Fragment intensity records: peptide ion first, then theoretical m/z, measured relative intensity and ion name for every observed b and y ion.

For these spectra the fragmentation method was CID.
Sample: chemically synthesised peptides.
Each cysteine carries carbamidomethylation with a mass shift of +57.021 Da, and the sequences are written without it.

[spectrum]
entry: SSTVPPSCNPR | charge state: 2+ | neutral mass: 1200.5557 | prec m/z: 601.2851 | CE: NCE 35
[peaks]
(175.07; 58) [b2]
(175.12; 58) [y1]
(272.17; 188) [y2]
(276.12; 226) [b3]
(317.14; 28) [y5^2]
(365.67; 43) [y6^2]
(375.19; 2073) [b4]
(386.21; 165) [y3]
(414.20; 6519) [y7^2]
(463.73; 303) [y8^2]
(472.24; 394) [b5]
(514.25; 379) [y9^2]
(546.25; 124) [y4]
(569.29; 4111) [b6]
(633.28; 50) [y5]
(656.33; 72) [b7]
(730.33; 252) [y6]
(816.36; 144) [b8]
(827.38; 10000) [y7]
(926.45; 200) [y8]
(930.40; 84) [b9]
(1027.45; 117) [b10]
(1027.50; 117) [y9]
(1114.53; 11) [y10]

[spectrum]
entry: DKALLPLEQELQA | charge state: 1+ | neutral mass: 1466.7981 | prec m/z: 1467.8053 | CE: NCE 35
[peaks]
(428.25; 24) [b4]
(460.24; 8) [y4]
(541.33; 500) [b5]
(588.30; 154) [y5]
(638.39; 136) [b6]
(717.34; 120) [y6]
(751.47; 843) [b7]
(830.43; 54) [y7]
(880.51; 2300) [b8]
(927.48; 7700) [y8]
(1008.57; 1831) [b9]
(1040.56; 1807) [y9]
(1137.61; 3950) [b10]
(1153.65; 324) [y10]
(1224.68; 279) [y11]
(1250.70; 7090) [b11]
(1352.78; 4067) [y12]
(1378.76; 10000) [b12]

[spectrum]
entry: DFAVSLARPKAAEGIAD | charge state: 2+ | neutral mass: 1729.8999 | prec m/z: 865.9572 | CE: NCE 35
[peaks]
(263.10; 1569) [b2]
(318.17; 172) [y3]
(334.14; 4185) [b3]
(375.19; 196) [y4]
(433.21; 1220) [b4]
(436.23; 39) [y9^2]
(479.26; 120) [b9^2]
(504.23; 565) [y5]
(514.28; 108) [y10^2]
(520.24; 676) [b5]
(543.31; 102) [b10^2]
(549.80; 57) [y11^2]
(575.27; 537) [y6]
(606.34; 355) [y12^2]
(614.35; 325) [b12^2]
(633.32; 1772) [b6]
(646.30; 388) [y7]
(649.86; 1436) [y13^2]
(678.87; 1847) [b13^2]
(699.39; 1713) [y14^2]
(704.36; 1620) [b7]
(707.38; 522) [b14^2]
(734.91; 2271) [y15^2]
(763.92; 1137) [b15^2]
(774.40; 503) [y8]
(799.44; 2646) [b16^2]
(808.44; 10000) [y16^2]
(860.46; 2122) [b8]
(871.45; 240) [y9]
(957.52; 194) [b9]
(1027.55; 1909) [y10]
(1085.61; 2627) [b10]
(1098.59; 2686) [y11]
(1156.65; 2314) [b11]
(1211.67; 1139) [y12]
(1227.68; 1783) [b12]
(1298.71; 3340) [y13]
(1356.73; 1113) [b13]
(1397.77; 411) [y14]
(1413.75; 213) [b14]
(1468.81; 176) [y15]
(1526.83; 27) [b15]
(1597.87; 5) [b16]
(1615.88; 6) [y16]

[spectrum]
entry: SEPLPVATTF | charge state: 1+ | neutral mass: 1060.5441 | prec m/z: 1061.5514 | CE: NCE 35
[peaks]
(314.13; 38) [b3]
(368.18; 55) [y3]
(427.22; 165) [b4]
(439.22; 120) [y4]
(524.27; 72) [b5]
(538.29; 44) [y5]
(623.34; 1138) [b6]
(635.34; 10000) [y6]
(694.38; 1646) [b7]
(748.42; 171) [y7]
(795.42; 2070) [b8]
(845.48; 9902) [y8]
(896.47; 3335) [b9]
(974.52; 49) [y9]

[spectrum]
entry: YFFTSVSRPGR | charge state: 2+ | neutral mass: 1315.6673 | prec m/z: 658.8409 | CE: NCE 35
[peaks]
(232.14; 103) [y2]
(286.67; 149) [y5^2]
(311.14; 7300) [b2]
(329.19; 8877) [y3]
(336.20; 409) [y6^2]
(379.72; 1484) [y7^2]
(430.24; 2191) [y8^2]
(458.21; 1409) [b3]
(485.29; 1029) [y4]
(494.75; 613) [b8^2]
(503.78; 6421) [y9^2]
(543.27; 226) [b9^2]
(559.26; 1899) [b4]
(572.33; 3523) [y5]
(577.31; 5542) [y10^2]
(646.29; 504) [b5]
(671.39; 1400) [y6]
(745.36; 308) [b6]
(758.43; 3027) [y7]
(832.39; 537) [b7]
(859.47; 3394) [y8]
(988.49; 10000) [b8]
(1006.54; 3005) [y9]
(1085.54; 106) [b9]
(1142.56; 2051) [b10]
(1153.61; 116) [y10]

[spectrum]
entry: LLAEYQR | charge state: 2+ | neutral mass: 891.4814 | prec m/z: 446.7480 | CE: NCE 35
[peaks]
(175.12; 114) [y1]
(227.18; 2773) [b2]
(298.15; 444) [y4^2]
(298.21; 444) [b3]
(303.18; 158) [y2]
(333.66; 230) [y5^2]
(390.21; 172) [y6^2]
(427.26; 414) [b4]
(466.24; 800) [y3]
(590.32; 112) [b5]
(595.28; 1058) [y4]
(666.32; 10000) [y5]
(718.38; 168) [b6]
(779.40; 331) [y6]

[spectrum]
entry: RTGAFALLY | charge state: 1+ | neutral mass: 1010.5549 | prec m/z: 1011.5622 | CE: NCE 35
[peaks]
(295.17; 38) [y2]
(315.18; 133) [b3]
(386.21; 432) [b4]
(408.25; 20) [y3]
(479.29; 36) [y4]
(533.28; 975) [b5]
(604.32; 1526) [b6]
(626.35; 76) [y5]
(697.39; 24) [y6]
(717.40; 4312) [b7]
(754.41; 46) [y7]
(830.49; 10000) [b8]
(855.46; 98) [y8]

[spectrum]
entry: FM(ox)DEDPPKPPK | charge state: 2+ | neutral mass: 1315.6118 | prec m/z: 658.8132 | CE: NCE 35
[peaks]
(244.17; 1329) [y2]
(295.11; 3015) [b2]
(332.21; 99) [y6^2]
(341.22; 8535) [y3]
(410.14; 2329) [b3]
(454.25; 280) [y8^2]
(469.31; 844) [y4]
(488.71; 676) [b8^2]
(537.23; 266) [b9^2]
(539.18; 1726) [b4]
(566.37; 598) [y5]
(585.28; 784) [y10^2]
(585.76; 784) [b10^2]
(654.21; 124) [b5]
(663.42; 10000) [y6]
(751.26; 457) [b6]
(778.45; 819) [y7]
(848.31; 312) [b7]
(907.49; 812) [y8]
(976.41; 3750) [b8]
(1022.52; 2162) [y9]
(1073.46; 181) [b9]
(1169.55; 137) [y10]
(1170.51; 376) [b10]

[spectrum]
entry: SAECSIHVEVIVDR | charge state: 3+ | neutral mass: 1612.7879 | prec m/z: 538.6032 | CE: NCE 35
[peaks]
(159.08; 304) [b2]
(175.12; 113) [y1]
(195.11; 79) [y3^2]
(251.65; 142) [y4^2]
(288.12; 308) [b3]
(290.15; 290) [y2]
(301.19; 352) [y5^2]
(389.21; 1211) [y3]
(393.17; 113) [b7^2]
(415.24; 249) [y7^2]
(442.70; 135) [b8^2]
(448.15; 508) [b4]
(483.77; 1169) [y8^2]
(502.30; 1610) [y4]
(507.22; 1056) [b9^2]
(556.76; 703) [b10^2]
(601.37; 775) [y5]
(613.30; 453) [b11^2]
(648.27; 528) [b6]
(662.83; 70) [b12^2]
(663.85; 4387) [y11^2]
(720.35; 399) [b13^2]
(728.37; 10000) [y12^2]
(730.41; 363) [y6]
(763.89; 496) [y13^2]
(785.32; 155) [b7]
(829.48; 54) [y7]
(884.39; 31) [b8]
(966.54; 112) [y8]
(1013.44; 292) [b9]
(1079.62; 17) [y9]
(1112.50; 275) [b10]
(1225.59; 16) [b11]

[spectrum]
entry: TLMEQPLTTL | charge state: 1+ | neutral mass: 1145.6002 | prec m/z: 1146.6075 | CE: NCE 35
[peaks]
(334.20; 89) [y3]
(346.18; 50) [b3]
(447.28; 115) [y4]
(475.22; 245) [b4]
(544.33; 10000) [y5]
(603.28; 1219) [b5]
(672.39; 1249) [y6]
(700.33; 553) [b6]
(801.44; 742) [y7]
(813.42; 3503) [b7]
(914.47; 6909) [b8]
(932.48; 865) [y8]
(1015.51; 7432) [b9]
(1045.56; 13) [y9]

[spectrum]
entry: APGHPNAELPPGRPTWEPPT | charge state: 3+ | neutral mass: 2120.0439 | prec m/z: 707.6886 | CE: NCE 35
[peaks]
(217.12; 208) [y2]
(226.12; 4) [b3]
(314.17; 1766) [y3]
(323.16; 8) [b7^2]
(363.18; 24) [b4]
(387.68; 4) [b8^2]
(443.21; 80) [y4]
(444.22; 235) [b9^2]
(460.23; 10) [b5]
(492.75; 406) [b10^2]
(520.76; 15) [y9^2]
(541.27; 135) [b11^2]
(569.29; 39) [y10^2]
(569.79; 39) [b12^2]
(574.27; 44) [b6]
(617.81; 2097) [y11^2]
(629.29; 71) [y5]
(645.31; 201) [b7]
(647.84; 494) [b13^2]
(674.36; 160) [y12^2]
(696.36; 781) [b14^2]
(738.88; 19) [y13^2]
(746.89; 47) [b15^2]
(774.35; 74) [b8]
(774.40; 74) [y14^2]
(827.39; 142) [y7]
(839.93; 660) [b16^2]
(879.94; 25) [y16^2]
(887.44; 995) [b9]
(904.45; 10000) [b17^2]
(983.49; 15) [y8]
(984.49; 8) [b10]
(1025.51; 25) [y19^2]
(1040.52; 25) [y9]
(1081.54; 61) [b11]
(1137.57; 156) [y10]
(1138.56; 133) [b12]
(1234.62; 89) [y11]
(1294.67; 3) [b13]

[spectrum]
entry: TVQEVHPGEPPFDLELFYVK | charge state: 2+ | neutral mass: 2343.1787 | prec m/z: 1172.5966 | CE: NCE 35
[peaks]
(329.18; 21) [b3]
(409.24; 463) [y3]
(458.22; 601) [b4]
(556.31; 580) [y4]
(557.29; 921) [b5]
(586.29; 78) [b11^2]
(669.40; 826) [y5]
(684.37; 480) [y11^2]
(694.35; 4565) [b6]
(717.34; 90) [b13^2]
(773.88; 77) [b14^2]
(777.40; 245) [y13^2]
(791.40; 233) [b7]
(798.44; 350) [y6]
(838.40; 353) [b15^2]
(848.43; 320) [b8]
(894.45; 1975) [y15^2]
(894.94; 1975) [b16^2]
(911.52; 2690) [y7]
(943.99; 919) [y16^2]
(968.48; 1168) [b17^2]
(977.47; 7397) [b9]
(1008.51; 558) [y17^2]
(1026.55; 580) [y8]
(1050.01; 1385) [b18^2]
(1072.54; 602) [y18^2]
(1074.52; 263) [b10]
(1173.62; 26) [y9]
(1270.67; 225) [y10]
(1318.64; 213) [b12]
(1367.72; 8291) [y11]
(1433.67; 1901) [b13]
(1496.77; 421) [y12]
(1546.75; 273) [b14]
(1553.79; 1597) [y13]
(1650.84; 10000) [y14]
(1675.80; 785) [b15]
(1787.90; 974) [y15]
(1788.88; 1747) [b16]
(1886.97; 107) [y16]
(1935.95; 682) [b17]